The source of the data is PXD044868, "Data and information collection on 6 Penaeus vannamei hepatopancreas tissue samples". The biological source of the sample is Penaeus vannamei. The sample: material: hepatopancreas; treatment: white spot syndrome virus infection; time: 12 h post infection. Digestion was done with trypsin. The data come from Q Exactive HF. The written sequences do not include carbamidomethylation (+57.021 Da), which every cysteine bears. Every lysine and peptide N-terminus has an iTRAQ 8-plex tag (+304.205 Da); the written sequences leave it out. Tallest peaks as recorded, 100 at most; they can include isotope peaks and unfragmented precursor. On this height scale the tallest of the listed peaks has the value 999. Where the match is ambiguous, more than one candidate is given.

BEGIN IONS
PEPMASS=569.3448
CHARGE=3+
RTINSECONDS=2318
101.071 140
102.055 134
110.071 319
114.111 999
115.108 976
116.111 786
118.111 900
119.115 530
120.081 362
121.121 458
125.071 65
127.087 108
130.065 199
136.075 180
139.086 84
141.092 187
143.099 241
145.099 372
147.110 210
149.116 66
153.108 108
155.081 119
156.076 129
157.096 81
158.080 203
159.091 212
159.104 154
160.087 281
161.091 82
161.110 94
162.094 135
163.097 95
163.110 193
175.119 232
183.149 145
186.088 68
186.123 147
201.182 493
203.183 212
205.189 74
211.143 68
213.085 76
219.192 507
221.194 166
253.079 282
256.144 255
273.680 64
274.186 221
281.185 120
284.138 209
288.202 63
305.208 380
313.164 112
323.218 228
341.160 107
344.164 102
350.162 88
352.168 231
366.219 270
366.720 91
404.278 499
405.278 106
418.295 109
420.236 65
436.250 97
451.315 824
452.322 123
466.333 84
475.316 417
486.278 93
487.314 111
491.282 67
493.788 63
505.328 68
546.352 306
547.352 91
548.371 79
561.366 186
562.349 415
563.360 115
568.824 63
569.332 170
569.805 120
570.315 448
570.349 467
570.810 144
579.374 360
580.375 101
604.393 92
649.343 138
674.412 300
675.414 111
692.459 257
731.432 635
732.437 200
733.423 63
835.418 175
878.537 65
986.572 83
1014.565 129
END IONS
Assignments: 451.315 -> y1, 579.374 -> y2, 692.459 -> y3, 878.537 -> y4, 404.278 -> b1, 475.316 -> b2, 546.352 -> b3, 674.412 -> b4, 731.432 -> b5, 1014.565 -> b7, 561.366 -> y2-18, 562.349 -> y2-17, 986.572 -> a7, 341.160 -> int(GPW), 101.071 -> immonium Q, 159.091 -> immonium W, 305.208 -> intact tag, 114.111 -> reporter, 115.108 -> reporter, 116.111 -> reporter, 118.111 -> reporter, 119.115 -> reporter, 121.121 -> reporter, 405.278 -> b1 isotope, 452.322 -> y1 isotope, 547.352 -> b3 isotope, 580.375 -> y2 isotope, 675.414 -> b4 isotope, 732.437 -> b5 isotope
Peptide: VAAQGPWLQK (confidence 0.99)
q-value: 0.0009
Residues whose order the peaks leave open: none